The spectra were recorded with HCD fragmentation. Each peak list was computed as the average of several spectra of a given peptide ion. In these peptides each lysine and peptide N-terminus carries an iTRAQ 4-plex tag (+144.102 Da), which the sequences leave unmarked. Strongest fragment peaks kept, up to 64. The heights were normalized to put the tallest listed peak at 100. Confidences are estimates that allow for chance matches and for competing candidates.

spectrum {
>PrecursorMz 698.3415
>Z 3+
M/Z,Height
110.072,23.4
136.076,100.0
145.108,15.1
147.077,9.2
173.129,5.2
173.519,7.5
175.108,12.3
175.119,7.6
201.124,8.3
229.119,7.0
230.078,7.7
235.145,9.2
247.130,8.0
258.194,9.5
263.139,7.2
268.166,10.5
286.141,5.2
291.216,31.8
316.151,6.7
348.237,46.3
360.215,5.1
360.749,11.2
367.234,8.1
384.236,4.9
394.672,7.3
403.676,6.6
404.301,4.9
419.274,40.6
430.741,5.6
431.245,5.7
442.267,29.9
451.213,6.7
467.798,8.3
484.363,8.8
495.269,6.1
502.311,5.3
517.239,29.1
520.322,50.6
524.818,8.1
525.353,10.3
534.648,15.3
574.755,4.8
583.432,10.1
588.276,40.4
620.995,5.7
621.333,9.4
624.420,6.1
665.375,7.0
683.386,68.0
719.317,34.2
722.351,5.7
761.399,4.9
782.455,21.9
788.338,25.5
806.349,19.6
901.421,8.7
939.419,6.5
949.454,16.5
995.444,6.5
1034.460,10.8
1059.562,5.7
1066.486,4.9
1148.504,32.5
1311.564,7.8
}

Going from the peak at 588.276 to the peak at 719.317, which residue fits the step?
For a gap of 131.041, the match is methionine (M), with residue mass 131.040.

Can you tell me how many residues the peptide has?
It contains 18 residues.

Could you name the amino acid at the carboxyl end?
Lysine, K.

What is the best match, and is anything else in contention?
  GEADAMSLDGGYVYTAGK, almost certain

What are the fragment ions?
immonium Y (136.076) | y(5) (683.386) | y(4) (520.322) | y(2) (348.237) | y(3) (419.274) | b(5) (588.276) | b(6) (719.317) | b(11) (1148.504) | y(1) (291.216) | b(4) (517.239) | b(7)-18 (788.338) | y(6) (782.455) | b(7) (806.349) | tag ion (145.108) | b(9) (1034.460) | int YV-28 (235.145) | b(8)-18 (901.421) | int SL (201.124) | b(12) (1311.564) | int DGG (230.078) | int YV (263.139) | y(5)-18 (665.375) | int LD (229.119) | int SLD (316.151) | y(9) (1059.562) | y(4)-18 (502.311) | int LDG (286.141) | int SL-28 (173.129)

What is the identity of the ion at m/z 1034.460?
The m/z 1034.460 peak is b(9), meaning the first 9 residues (GEADAMSLD), charge 1+.